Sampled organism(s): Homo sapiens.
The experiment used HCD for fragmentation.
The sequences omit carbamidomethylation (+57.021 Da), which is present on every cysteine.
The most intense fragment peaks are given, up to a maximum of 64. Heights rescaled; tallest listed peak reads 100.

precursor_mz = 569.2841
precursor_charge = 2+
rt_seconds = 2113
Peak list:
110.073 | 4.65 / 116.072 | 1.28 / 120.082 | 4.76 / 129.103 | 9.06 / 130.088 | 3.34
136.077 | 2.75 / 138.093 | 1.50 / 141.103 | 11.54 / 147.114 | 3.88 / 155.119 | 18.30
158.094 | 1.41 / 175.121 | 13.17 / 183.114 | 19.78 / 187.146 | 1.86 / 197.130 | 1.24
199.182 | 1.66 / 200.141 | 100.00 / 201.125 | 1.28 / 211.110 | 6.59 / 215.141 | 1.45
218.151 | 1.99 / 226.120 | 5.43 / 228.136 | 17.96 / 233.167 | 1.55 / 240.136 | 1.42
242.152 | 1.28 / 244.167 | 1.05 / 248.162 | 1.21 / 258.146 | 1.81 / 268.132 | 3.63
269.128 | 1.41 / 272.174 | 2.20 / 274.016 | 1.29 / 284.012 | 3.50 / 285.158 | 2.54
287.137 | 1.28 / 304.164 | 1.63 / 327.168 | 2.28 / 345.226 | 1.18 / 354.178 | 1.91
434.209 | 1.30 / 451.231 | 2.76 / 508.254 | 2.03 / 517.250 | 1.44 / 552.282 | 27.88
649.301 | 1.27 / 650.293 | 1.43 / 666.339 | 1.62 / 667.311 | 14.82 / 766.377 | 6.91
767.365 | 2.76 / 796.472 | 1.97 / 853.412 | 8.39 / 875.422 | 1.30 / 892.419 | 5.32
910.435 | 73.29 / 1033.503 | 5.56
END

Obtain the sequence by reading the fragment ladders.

The neutral mass of the precursor (m/z 569.2841, 2+) is 1136.554 Da.

In the y series, reading runs from the C-terminus and begins at water plus a proton (19.018):
y1 175.121: +156.103 = R
y2 304.164: +129.043 = E
y3 451.231: +147.067 = F
y4 552.282: +101.051 = T
y5 667.311: +115.029 = D
y6 766.377: +99.066 = V
y7 853.412: +87.035 = S
y8 910.435: +57.023 = G
End of the y ladder to MH+: 227.13 = a gap (could be A + R, or L/I + N, or Q + V, in either order)

Stepping through the b ions from the N-terminus, beginning from a proton (1.007):
b2 228.136: +227.129 = a gap (could be A + R, or L/I + N, or Q + V, in either order)
b3 285.158: +57.022 = G

The steps fix [227.129]GSVDTFER, where a mass stands for residues that they leave open.

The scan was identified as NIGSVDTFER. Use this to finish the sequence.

The gap of 227.129 is NI, calculated 227.127.
Total: 1136.546 Da calculated, 1136.554 Da from the precursor.

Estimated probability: 99%
Ions assigned: 120.082 (F immonium), 158.094 (y(1)-NH3), 175.121 (y(1)), 200.141 (a(2)), 211.110 (b(2)-NH3), 228.136 (b(2)), 240.136 (int. IGS-H2O), 258.146 (int. IGS), 268.132 (b(3)-NH3), 285.158 (b(3)), 287.137 (y(2)-NH3), 304.164 (y(2)), 354.178 (b(4)-H2O), 434.209 (y(3)-NH3), 451.231 (y(3)), 552.282 (y(4)), 649.301 (y(5)-H2O), 667.311 (y(5)), 766.377 (y(6)), 853.412 (y(7)), 892.419 (y(8)-H2O), 910.435 (y(8))